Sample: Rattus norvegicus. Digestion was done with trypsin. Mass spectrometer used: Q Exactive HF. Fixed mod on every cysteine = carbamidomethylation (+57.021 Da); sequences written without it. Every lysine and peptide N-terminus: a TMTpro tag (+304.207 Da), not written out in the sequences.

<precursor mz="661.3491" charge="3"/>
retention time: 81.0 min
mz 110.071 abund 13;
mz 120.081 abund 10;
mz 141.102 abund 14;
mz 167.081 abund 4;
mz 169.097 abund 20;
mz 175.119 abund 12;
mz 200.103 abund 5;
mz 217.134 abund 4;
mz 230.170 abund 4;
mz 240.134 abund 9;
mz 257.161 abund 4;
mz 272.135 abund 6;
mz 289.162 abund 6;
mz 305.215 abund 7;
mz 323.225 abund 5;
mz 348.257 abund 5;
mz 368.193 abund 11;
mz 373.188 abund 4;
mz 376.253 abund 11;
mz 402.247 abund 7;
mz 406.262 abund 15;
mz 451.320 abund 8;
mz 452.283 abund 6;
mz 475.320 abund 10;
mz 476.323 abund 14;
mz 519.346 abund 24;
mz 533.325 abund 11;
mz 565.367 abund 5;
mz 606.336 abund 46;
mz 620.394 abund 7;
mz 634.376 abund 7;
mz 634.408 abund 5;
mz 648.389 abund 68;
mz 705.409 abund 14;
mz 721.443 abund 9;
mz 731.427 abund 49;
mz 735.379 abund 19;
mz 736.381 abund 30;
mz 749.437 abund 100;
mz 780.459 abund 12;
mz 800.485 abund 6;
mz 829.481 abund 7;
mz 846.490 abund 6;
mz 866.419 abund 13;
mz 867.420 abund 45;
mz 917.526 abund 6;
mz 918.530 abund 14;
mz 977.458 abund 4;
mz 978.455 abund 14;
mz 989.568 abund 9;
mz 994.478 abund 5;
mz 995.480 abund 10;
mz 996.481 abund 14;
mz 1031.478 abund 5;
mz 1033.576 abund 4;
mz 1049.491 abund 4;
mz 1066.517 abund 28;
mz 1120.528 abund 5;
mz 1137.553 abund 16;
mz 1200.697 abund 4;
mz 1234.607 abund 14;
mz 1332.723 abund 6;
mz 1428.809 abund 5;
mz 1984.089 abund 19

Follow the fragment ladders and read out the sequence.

The precursor has m/z 661.3491 and charge 3+, which gives a neutral mass of 1981.025 Da.

y series from the C-terminal end, starting value H2O + H+ (19.018):
y1 175.119: +156.101 = R
y2 289.162: +114.043 = N
y3 402.247: +113.085 = L/I
y5 606.336: +204.089 = a gap that fits F + G (order open)
y6 735.379: +129.043 = E
y7 866.419: +131.040 = M
y8 994.478: +128.059 = Q
Going from the last y ion to the whole peptide (MH+): 987.55 = a gap that this step does not resolve

b series | from N-terminus | start H+ (1.007):
b1 406.262: +405.255 = T with the terminal +304.21
b2 519.346: +113.084 = L/I
b3 648.389: +129.043 = E
b4 749.437: +101.048 = T
b5 846.490: +97.053 = P
b6 917.526: +71.036 = A

Joining the ladders at b 917.526 and y 994.478: 71.04 = A

That gives TLETPAAQME[204.089]LNR; these steps do not settle the rest. Each L may be isoleucine.

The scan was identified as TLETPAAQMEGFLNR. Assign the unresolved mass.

Gap 204.089 -> GF (204.090)
Calculated mass 1981.026 Da; observed 1981.025 Da.

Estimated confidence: 0.99
Explained peaks:
- 749.44: b4
- 648.39: b3
- 731.43: b4-H2O
- 606.34: y5
- 519.35: b2
- 169.10: internal-PA
- 735.38: y6
- 406.26: b1
- 141.10: internal-PA-CO
- 866.42: y7
- 175.12: y1
- 368.19: y6²⁺
- 120.08: Imm-F
- 721.44: a4
- 240.13: internal-PAA
- 402.25: y3
- 305.22: tag ion
- 620.39: a3
- 846.49: b5
- 289.16: y2
- 272.14: y2-NH3
- 917.53: b6
- 994.48: y8
- 200.10: internal-AQ
- 977.46: y8-NH3